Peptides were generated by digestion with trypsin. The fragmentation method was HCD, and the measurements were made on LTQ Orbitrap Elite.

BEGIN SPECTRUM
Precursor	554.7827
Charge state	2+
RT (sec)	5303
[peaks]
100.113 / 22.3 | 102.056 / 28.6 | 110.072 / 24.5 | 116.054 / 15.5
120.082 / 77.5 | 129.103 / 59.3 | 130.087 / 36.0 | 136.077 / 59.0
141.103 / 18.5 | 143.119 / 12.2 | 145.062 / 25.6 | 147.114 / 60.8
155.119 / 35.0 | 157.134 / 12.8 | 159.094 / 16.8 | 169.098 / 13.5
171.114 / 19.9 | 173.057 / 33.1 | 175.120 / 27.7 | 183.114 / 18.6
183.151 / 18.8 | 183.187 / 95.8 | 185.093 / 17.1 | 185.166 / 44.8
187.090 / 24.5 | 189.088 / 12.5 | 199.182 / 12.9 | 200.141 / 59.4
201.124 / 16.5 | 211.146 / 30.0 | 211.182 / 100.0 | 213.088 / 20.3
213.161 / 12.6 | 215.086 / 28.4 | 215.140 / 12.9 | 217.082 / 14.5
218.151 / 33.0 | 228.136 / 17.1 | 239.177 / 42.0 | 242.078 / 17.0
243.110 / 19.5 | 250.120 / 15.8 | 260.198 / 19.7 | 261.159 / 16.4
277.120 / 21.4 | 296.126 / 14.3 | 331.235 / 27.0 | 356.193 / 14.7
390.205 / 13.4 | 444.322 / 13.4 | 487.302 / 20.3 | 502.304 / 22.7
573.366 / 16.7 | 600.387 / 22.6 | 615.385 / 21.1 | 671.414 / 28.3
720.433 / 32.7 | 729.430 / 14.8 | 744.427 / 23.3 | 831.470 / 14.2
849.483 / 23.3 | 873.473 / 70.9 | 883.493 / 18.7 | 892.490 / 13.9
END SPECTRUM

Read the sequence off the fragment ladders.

Neutral mass 1107.551 Da (precursor m/z 554.7827, 2+).

y ions, from the C-terminus, starting at water plus a proton (19.018):
y1 147.114: +128.096 = K
y2 218.151: +71.037 = A
y3 331.235: +113.084 = L/I
y4 444.322: +113.087 = L/I
y5 573.366: +129.044 = E
y6 720.433: +147.067 = F
y7 849.483: +129.050 = E
Gap between the last y ion and the whole peptide (MH+): 259.08 = an unread stretch

Reading, N- to C-terminus: <259.08>EFELLAK (unresolved stretches are given as masses). Read L as L or I.

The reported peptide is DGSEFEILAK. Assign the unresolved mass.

259.08 Da is DGS, whose residues add up to 259.080.
Whole peptide: calculated 1107.545 Da, measured 1107.551.

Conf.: 0.99
Assignments: 102.056 (E immonium), 120.082 (F immonium), 129.103 (y1-H2O), 130.087 (y1-NH3), 145.062 (a2), 147.114 (y1), 173.057 (b2), 200.141 (y2-H2O), 201.124 (y2-NH3), 218.151 (y2), 242.078 (b3-H2O), 331.235 (y3), 390.205 (int. FEI), 444.322 (y4), 573.366 (y5), 720.433 (y6), 831.470 (y7-H2O), 849.483 (y7)